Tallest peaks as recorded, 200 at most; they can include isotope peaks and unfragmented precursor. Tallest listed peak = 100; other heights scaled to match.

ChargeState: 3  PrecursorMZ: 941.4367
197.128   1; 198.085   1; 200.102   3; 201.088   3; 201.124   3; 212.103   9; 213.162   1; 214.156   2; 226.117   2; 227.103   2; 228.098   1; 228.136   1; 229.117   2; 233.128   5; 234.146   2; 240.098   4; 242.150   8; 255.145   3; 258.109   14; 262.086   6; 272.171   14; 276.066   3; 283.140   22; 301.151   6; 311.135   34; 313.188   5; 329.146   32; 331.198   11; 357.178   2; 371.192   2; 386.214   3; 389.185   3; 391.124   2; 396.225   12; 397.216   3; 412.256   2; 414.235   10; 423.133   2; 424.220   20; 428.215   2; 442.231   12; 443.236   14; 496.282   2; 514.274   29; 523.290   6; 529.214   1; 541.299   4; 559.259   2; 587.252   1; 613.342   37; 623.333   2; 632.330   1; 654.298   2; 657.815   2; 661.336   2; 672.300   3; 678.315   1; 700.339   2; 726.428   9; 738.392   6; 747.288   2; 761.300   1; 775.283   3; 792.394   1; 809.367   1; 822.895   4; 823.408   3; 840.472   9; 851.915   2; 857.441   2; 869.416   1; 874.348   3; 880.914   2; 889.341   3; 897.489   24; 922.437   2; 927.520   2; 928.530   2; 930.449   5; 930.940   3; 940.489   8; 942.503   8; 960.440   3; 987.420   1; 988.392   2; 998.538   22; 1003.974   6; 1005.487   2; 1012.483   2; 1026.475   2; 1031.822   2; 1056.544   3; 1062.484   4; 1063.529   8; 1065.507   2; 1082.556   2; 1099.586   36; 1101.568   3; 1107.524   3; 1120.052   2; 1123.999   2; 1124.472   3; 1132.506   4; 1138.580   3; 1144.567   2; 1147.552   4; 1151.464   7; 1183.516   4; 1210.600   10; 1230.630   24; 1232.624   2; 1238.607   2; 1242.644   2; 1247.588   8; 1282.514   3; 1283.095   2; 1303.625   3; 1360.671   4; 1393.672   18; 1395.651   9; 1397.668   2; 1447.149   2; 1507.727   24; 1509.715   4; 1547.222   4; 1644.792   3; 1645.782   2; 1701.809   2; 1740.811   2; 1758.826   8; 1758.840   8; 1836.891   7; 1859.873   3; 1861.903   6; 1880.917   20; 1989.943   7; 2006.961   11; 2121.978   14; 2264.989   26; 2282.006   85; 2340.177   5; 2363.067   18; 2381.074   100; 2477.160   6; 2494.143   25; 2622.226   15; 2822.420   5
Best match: EAGAIVC(cam)DFTGGHNYMTTGNIVAGNPR
Est. probability: 99%
Molecular formula: C119H184N36O40S2
Intensity explained: 71%
Bond coverage: 24 of 26
Source protein: Inositol-1-monophosphatase (suhB, A0A126PKM2)
Residues: 222-248
Taxon: Enterobacter cloacae
Neutral mass: 2821.288 Da
Residues the ladder does not order: E1-A2, P26-R27
Matched peaks: 200.10: internal AGA | 201.09: b2 | 212.10: internal NP | 213.16: internal IV | 228.14: internal NI | 240.10: b3-H2O | 242.15: internal GAI | 255.15: y2-NH3 | 258.11: b3 | 272.17: y2 | 276.07: internal C(cam)D | 301.15: a4 | 311.14: b4-H2O | 313.19: internal AGAI | 329.15: b4 | 386.21: y3 | 414.24: a5 | 423.13: internal C(cam)DF | 424.22: b5-H2O | 442.23: b5 | 443.24: y4 | 514.27: y5 | 523.29: b6-H2O | 541.30: b6 | 613.34: y6 | 726.43: y7 | 822.90: y15++ | 840.47: y8 | 897.49: y9 | 930.45: y18++ | 998.54: y10 | 1003.97: y19++ | 1082.56: y11-NH3 | 1099.59: y11 | 1132.51: y21-H2O++ | 1230.63: y12 | 1247.59: y23++ | 1283.10: y24++ | 1393.67: y13 | 1507.73: y14 | 1644.79: y15 | 1645.78: y15 13C | 1701.81: y16 | 1740.81: y17-H2O | 1758.84: y17 | 1859.87: y18 | 1989.94: y19-NH3 | 2006.96: y19 | 2121.98: y20 | 2264.99: y21-NH3 | 2282.01: y21 | 2363.07: b23-NH3 | 2381.07: y22 | 2477.16: y23-NH3 | 2494.14: y23 | 2622.23: y25

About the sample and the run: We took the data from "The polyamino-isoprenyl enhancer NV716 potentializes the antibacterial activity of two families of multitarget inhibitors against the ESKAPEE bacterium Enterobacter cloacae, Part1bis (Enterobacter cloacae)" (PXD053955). Species sampled: Enterobacter cloacae. Conditions of this sample: strain: ATCC 23355; material: cell lysate; extract: streptavidin enrichment of click-labelled proteins. The protease used was trypsin. Instrument for these spectra: Q Exactive Plus. Fragments with a clear isotope pattern were recalculated as singly charged ions.